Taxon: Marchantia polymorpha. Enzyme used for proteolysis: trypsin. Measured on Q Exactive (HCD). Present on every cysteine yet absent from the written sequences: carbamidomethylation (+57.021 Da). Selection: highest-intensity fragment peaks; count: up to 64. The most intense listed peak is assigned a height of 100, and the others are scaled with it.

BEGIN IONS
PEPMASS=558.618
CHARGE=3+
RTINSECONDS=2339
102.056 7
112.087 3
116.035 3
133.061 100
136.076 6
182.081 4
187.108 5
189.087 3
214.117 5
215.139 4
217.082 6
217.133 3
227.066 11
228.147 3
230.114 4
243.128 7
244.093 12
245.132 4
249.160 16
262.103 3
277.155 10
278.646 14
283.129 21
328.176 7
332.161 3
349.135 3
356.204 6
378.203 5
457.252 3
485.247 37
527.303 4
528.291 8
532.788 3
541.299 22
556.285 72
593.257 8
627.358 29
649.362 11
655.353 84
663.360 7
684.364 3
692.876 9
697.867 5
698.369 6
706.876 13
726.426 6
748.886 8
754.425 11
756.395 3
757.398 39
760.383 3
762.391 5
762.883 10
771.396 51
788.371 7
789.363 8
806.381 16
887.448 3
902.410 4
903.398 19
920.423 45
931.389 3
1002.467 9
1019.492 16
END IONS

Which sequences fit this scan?
RAQEAVVNGRPFSEN, probability 99%

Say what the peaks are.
{"y1 +N": 133.061, "y2 +E": 262.103, "y3 +S": 349.135, "y5 +PF": 593.257, "y7 +GR": 806.381, "y8 +N": 920.423, "y9 +V": 1019.492, "b2 +RA": 228.147, "b3 +Q": 356.204, "b4 +E": 485.247, "b4++": 243.128, "b5 +A": 556.285, "b5++": 278.646, "b6 +V": 655.353, "b7 +V": 754.425, "b10++ +NGR": 541.299, "b12++ +PF": 663.360, "b13++ +S": 706.876, "b14++ +E": 771.396, "y1-NH3": 116.035, "y2-H2O": 244.093, "y7-H2O": 788.371, "y8-H2O": 902.410, "y8-NH3": 903.398, "y9-NH3": 1002.467, "b10-NH3++": 532.788, "b13-H2O++": 697.867, "b14-H2O++": 762.391, "b14-NH3++": 762.883, "a4": 457.252, "a5": 528.291, "a6": 627.358, "a7": 726.426, "internal SE-CO": 189.087, "internal VN": 214.117, "internal SE": 217.082, "internal NGR": 328.176, "internal PFS": 332.161, "imm E": 102.056, "imm R-NH3": 112.087, "b13-H2O++ isotope": 698.369}

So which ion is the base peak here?
mz=133.061; ion=y1; description=the last residue (N), charge 1+

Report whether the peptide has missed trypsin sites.
1, on the C-terminal side of R1.

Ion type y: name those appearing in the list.
y1, y2, y3, y5, y7, y8 and y9.